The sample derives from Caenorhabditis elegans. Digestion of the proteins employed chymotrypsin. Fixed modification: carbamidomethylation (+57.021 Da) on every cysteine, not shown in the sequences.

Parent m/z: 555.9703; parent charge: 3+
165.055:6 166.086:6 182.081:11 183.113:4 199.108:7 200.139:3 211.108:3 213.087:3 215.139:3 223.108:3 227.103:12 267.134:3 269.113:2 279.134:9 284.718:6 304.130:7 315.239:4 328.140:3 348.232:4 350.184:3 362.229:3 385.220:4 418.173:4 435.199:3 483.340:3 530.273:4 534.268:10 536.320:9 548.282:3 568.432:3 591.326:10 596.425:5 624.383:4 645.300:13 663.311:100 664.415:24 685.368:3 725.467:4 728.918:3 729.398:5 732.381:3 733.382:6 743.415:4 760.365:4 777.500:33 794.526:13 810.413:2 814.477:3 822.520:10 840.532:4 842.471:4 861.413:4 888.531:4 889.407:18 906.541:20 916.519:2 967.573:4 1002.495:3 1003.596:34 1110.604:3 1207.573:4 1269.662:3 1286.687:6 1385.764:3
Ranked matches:
1. EVRYDPELKRVVY	high, 99%
Modifications: none
Elemental formula: C76H120N20O22
Calculated mass: 1664.8886 Da
Error: +0.3 ppm
Neutral mass: 1664.889 Da
Order taken from the database: E1-R3
Annotation:
| m/z | ion |
|---|---|
| 182.08 | y(1)+ +Y |
| 536.32 | y(4)+ +RVV |
| 664.42 | y(5)+ +K |
| 777.50 | y(6)+ +L |
| 906.54 | y(7)+ +E |
| 1003.60 | y(8)+ +P |
| 385.22 | b(3)+ +EVR |
| 548.28 | b(4)+ +Y |
| 663.31 | b(5)+ +D |
| 760.37 | b(6)+ +P |
| 889.41 | b(7)+ +E |
| 1002.50 | b(8)+ +L |
| 1286.69 | b(10)+ +KR |
| 1385.76 | b(11)+ +V |
| 888.53 | y(7)-H2O+ |
| 211.11 | b(2)-H2O+ |
| 530.27 | b(4)-H2O+ |
| 645.30 | b(5)-H2O+ |
| 1269.66 | b(10)-NH3+ |
| 861.41 | a(7)+ |
| 199.11 | internal-PE-CO |
| 213.09 | internal-DP |
| 227.10 | internal-PE |
| 435.20 | internal-RYD |
| 483.34 | internal-KRVV |
| 534.27 | internal-VRYD |
| 624.38 | internal-PELKR |